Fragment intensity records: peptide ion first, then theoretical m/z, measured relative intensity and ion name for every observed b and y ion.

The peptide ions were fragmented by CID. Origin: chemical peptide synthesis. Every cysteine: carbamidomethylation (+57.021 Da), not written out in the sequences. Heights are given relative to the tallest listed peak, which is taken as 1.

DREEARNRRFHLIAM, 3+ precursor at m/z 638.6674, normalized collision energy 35
mass=436.204;height=0.03 b7 2+
mass=522.300;height=0.08 y8 2+
mass=530.221;height=0.08 b4
mass=579.322;height=0.05 y9 2+
mass=584.323;height=0.05 y5
mass=601.258;height=1.00 b5
mass=692.891;height=0.30 y11 2+
mass=757.359;height=0.14 b6
mass=821.933;height=0.03 y13 2+

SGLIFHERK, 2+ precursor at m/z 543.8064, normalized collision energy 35
mass=258.145;height=0.38 b3
mass=285.161;height=0.06 y4 2+
mass=303.214;height=0.25 y2
mass=358.696;height=0.09 y5 2+
mass=371.229;height=0.12 b4
mass=415.238;height=0.35 y6 2+
mass=432.257;height=0.20 y3
mass=470.754;height=0.21 b8 2+
mass=471.780;height=0.20 y7 2+
mass=500.290;height=0.11 y8 2+
mass=518.297;height=0.06 b5
mass=569.315;height=0.47 y4
mass=655.356;height=0.12 b6
mass=716.384;height=1.00 y5
mass=784.399;height=0.31 b7
mass=829.468;height=0.19 y6
mass=940.500;height=0.08 b8
mass=942.552;height=0.01 y7

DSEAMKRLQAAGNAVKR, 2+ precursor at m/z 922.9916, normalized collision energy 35
mass=592.355;height=0.02 y11 2+
mass=644.384;height=0.02 y6
mass=656.402;height=0.02 y12 2+
mass=715.421;height=0.02 y7
mass=721.922;height=0.01 y13 2+
mass=757.441;height=0.25 y14 2+
mass=786.458;height=0.04 y8
mass=818.383;height=0.02 b7
mass=835.936;height=0.02 b16 2+
mass=865.478;height=1.00 y16 2+
mass=914.517;height=0.11 y9
mass=1027.601;height=0.06 y10
mass=1059.525;height=0.02 b9
mass=1542.769;height=0.01 b15
mass=1670.864;height=0.13 b16

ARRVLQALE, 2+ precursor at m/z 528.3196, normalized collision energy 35
mass=228.146;height=0.06 b2
mass=242.161;height=0.06 b4 2+
mass=261.145;height=0.13 y2
mass=298.703;height=0.07 b5 2+
mass=332.182;height=0.05 y3
mass=362.732;height=0.20 b6 2+
mass=384.247;height=0.39 b3
mass=398.251;height=0.54 b7 2+
mass=414.751;height=0.09 y7 2+
mass=454.793;height=1.00 b8 2+
mass=460.240;height=0.03 y4
mass=483.315;height=0.10 b4
mass=492.801;height=0.05 y8 2+
mass=573.324;height=0.04 y5
mass=596.399;height=0.07 b5
mass=672.393;height=0.02 y6
mass=724.458;height=0.05 b6
mass=795.495;height=0.07 b7
mass=828.494;height=0.21 y7
mass=908.579;height=0.02 b8

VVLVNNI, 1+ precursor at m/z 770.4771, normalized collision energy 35
mass=246.145;height=0.05 y2
mass=312.228;height=0.43 b3
mass=360.188;height=0.52 y3
mass=411.297;height=0.44 b4
mass=459.256;height=0.55 y4
mass=525.340;height=0.51 b5
mass=572.340;height=0.95 y5
mass=639.382;height=1.00 b6
mass=671.409;height=0.03 y6

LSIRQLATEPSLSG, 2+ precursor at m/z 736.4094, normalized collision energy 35
mass=276.155;height=0.02 y3
mass=442.272;height=0.04 b8 2+
mass=460.240;height=0.58 y5
mass=470.309;height=0.02 b4
mass=506.793;height=0.01 b9 2+
mass=555.319;height=0.03 b10 2+
mass=589.283;height=0.21 y6
mass=598.367;height=0.07 b5
mass=636.351;height=0.01 y12 2+
mass=655.377;height=0.28 b12 2+
mass=679.867;height=0.03 y13 2+
mass=690.330;height=0.38 y7
mass=698.893;height=0.37 b13 2+
mass=711.451;height=0.17 b6
mass=761.368;height=0.07 y8
mass=782.488;height=0.23 b7
mass=874.452;height=0.02 y9
mass=883.536;height=0.28 b8
mass=1002.510;height=0.02 y10
mass=1012.579;height=1.00 b9
mass=1158.611;height=0.01 y11
mass=1196.663;height=0.04 b11

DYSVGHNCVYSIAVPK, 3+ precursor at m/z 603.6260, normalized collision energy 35
mass=244.166;height=0.08 y2
mass=279.098;height=0.07 b2
mass=343.234;height=0.04 y3
mass=366.130;height=0.03 b3
mass=389.229;height=0.09 y7 2+
mass=414.271;height=0.07 y4
mass=438.763;height=0.01 y8 2+
mass=465.198;height=0.01 b4
mass=467.180;height=0.07 b8 2+
mass=516.714;height=0.37 b9 2+
mass=518.778;height=0.03 y9 2+
mass=527.355;height=0.09 y5
mass=575.800;height=0.04 y10 2+
mass=614.387;height=0.18 y6
mass=641.761;height=0.05 b11 2+
mass=644.329;height=0.01 y11 2+
mass=672.840;height=0.31 y12 2+
mass=698.304;height=0.04 b12 2+
mass=722.374;height=0.17 y13 2+
mass=733.822;height=0.17 b13 2+
mass=765.890;height=1.00 y14 2+
mass=777.451;height=0.55 y7
mass=783.356;height=0.16 b14 2+
mass=876.519;height=0.03 y8
mass=933.352;height=0.04 b8
mass=1032.420;height=0.06 b9

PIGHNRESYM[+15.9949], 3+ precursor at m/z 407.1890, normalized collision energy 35
mass=166.053;height=0.19 y1
mass=211.144;height=0.04 b2
mass=329.117;height=0.07 y2
mass=338.188;height=0.04 b6 2+
mass=351.150;height=0.02 y5 2+
mass=416.149;height=0.28 y3
mass=446.225;height=0.13 b8 2+
mass=505.211;height=0.15 y8 2+
mass=519.267;height=0.13 b5
mass=527.757;height=1.00 b9 2+
mass=561.753;height=0.13 y9 2+

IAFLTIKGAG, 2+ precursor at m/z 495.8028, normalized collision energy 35
mass=185.128;height=0.21 b2
mass=204.098;height=0.05 y3
mass=223.142;height=0.01 y5 2+
mass=330.208;height=0.02 y7 2+
mass=332.197;height=0.43 b3
mass=394.257;height=0.03 b7 2+
mass=403.742;height=0.29 y8 2+
mass=422.768;height=0.06 b8 2+
mass=439.261;height=0.16 y9 2+
mass=445.281;height=0.65 b4
mass=458.287;height=0.77 b9 2+
mass=546.329;height=1.00 b5
mass=659.413;height=0.48 b6
mass=787.508;height=0.06 b7
mass=806.477;height=0.80 y8
mass=844.529;height=0.05 b8
mass=877.514;height=0.09 y9
mass=915.566;height=0.03 b9